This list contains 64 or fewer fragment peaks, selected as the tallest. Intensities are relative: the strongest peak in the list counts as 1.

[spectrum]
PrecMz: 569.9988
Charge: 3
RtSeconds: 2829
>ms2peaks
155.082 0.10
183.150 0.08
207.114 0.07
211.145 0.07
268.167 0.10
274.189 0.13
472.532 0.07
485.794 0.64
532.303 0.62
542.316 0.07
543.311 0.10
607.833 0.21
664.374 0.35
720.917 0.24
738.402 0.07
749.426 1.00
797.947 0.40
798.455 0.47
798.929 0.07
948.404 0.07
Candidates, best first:
1. LPGLLEDLRAAGVEVR [0.99]
Precursor mass error: +3.9 ppm
Cleavages seen: 8 of 15
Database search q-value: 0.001
Peptide ends: one end was not made by the enzyme
Stretches of unproven order: L8-E14, V15-R16
Peak labels: {"int(PG)": 155.082, "a2": 183.150, "b2": 211.145, "b3": 268.167, "y2": 274.189, "y9(2+)": 485.794, "y15(3+)": 532.303, "y10(2+)": 543.311, "y11(2+)": 607.833, "y12(2+)": 664.374, "y13(2+)": 720.917, "b7": 738.402, "y14(2+)": 749.426, "y15(2+)": 797.947, "y15(2+) iso1": 798.455}

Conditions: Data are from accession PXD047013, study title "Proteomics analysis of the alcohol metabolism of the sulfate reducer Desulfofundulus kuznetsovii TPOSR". Sample origin: Desulfofundulus sp. TPOSR. The sample: strain: TPOSR (DSM 110707); genome: GCF_011393055.1; material: cells; treatment: lactate (20 mM) as electron donor; time: mid-exponential phase. Peptides were produced with trypsin as the protease. Fragmentation: HCD; instrument: Orbitrap Exploris 480.